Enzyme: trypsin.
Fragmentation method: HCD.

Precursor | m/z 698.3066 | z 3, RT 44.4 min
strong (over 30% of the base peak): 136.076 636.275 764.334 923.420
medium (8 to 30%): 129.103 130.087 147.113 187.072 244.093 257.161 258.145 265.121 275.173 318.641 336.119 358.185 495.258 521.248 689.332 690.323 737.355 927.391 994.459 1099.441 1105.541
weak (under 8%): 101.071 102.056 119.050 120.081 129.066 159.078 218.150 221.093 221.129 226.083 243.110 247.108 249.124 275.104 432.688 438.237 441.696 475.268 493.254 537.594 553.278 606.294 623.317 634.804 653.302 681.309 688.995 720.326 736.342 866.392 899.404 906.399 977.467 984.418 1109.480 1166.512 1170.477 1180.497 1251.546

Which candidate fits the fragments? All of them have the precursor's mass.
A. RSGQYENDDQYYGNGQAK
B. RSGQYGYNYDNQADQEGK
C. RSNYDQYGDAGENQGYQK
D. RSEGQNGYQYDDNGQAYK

C, namely RSNYDQYGDAGENQGYQK. Matched fragment ions of the b and y series: 3 for A, 1 for B, 20 for C and 1 for D.

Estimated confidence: confident
Identified fragments:
y1	147.113
y2	275.173
y3	438.237
y4	495.258
y5	623.317
y6	737.355
y7	866.392
y8	923.420
y9	994.459
y10	1109.480
y11	1166.512
b3	358.185
b4	521.248
b5	636.275
b5++	318.641
b6	764.334
b7	927.391
b8	984.418
b9	1099.441
b10	1170.477
y1-H2O	129.103
y1-NH3	130.087
y2-H2O	257.161
y2-NH3	258.145
y5-NH3	606.294
y6-NH3	720.326
y8-NH3	906.399
a4	493.254
a6	736.342
a7	899.404
internal-AG	129.066
internal-DA-CO	159.078
internal-DA	187.072
internal-YG	221.093
internal-NQ	243.110
internal-DQ	244.093
internal-YGD	336.119
Q immonium	101.071
E immonium	102.056
Y immonium	136.076